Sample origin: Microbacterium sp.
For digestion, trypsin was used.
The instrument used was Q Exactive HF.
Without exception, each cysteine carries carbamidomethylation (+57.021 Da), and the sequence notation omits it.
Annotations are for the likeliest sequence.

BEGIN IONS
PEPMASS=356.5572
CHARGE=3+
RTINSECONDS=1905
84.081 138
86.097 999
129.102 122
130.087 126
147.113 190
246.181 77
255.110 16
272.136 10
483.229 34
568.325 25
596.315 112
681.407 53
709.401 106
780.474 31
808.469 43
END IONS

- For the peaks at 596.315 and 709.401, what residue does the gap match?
  Observed 113.086, residue mass 113.084, matched to leucine or isoleucine (L/I).

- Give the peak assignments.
  147.113 -> y1 +K, 246.181 -> y2 +V, 596.315 -> b5, 709.401 -> b6 +L, 129.102 -> y1-18, 130.087 -> y1-17, 681.407 -> a6, 272.136 -> internal DR, 483.229 -> internal DRPN, 84.081 -> immonium K-17, 86.097 -> immonium L/I

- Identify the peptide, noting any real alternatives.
  1. IDRPNLLVK	0.99

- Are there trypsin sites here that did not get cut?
  None present.